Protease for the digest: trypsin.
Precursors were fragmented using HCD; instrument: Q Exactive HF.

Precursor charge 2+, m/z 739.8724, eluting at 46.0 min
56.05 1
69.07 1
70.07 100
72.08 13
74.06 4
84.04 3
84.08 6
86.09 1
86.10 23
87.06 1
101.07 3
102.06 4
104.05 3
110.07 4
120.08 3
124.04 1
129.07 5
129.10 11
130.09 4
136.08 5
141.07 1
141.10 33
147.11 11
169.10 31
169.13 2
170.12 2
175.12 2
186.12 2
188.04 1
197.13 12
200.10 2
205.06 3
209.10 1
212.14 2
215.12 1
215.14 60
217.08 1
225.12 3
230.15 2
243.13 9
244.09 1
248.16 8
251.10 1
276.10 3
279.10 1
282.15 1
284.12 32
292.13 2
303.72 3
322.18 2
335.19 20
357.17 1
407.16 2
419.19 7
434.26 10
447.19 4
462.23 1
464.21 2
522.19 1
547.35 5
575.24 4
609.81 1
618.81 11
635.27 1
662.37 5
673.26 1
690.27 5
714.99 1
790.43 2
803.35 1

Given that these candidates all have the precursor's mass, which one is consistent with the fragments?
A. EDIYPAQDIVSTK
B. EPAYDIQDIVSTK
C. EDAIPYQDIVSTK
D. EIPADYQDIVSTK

D, that is, EIPADYQDIVSTK. Matched b and y ion counts: 7 for A, 7 for B, 7 for C and 9 for D.

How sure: 0.99
Fragment annotation:
147.11 → y1
248.16 → y2
335.19 → y3
434.26 → y4
547.35 → y5
662.37 → y6
790.43 → y7
618.81 → y11++
243.13 → b2
129.10 → y1-H2O
130.09 → y1-NH3
230.15 → y2-H2O
609.81 → y11-H2O++
225.12 → b2-H2O
322.18 → b3-H2O
102.06 → a1
215.14 → a2
141.10 → int(PA-CO)
169.10 → int(PA)
244.09 → int(QD)
251.10 → int(DY-CO)
279.10 → int(DY)
284.12 → int(PAD)
292.13 → int(YQ)
357.17 → int(QDI)
407.16 → int(DYQ)
447.19 → int(PADY)
522.19 → int(DYQD)
575.24 → int(PADYQ)
690.27 → int(PADYQD)
70.07 → P immonium
72.08 → V immonium
74.06 → T immonium
84.04 → E-H2O immonium
84.08 → K-NH3 immonium
86.10 → L/I immonium
101.07 → Q immonium
136.08 → Y immonium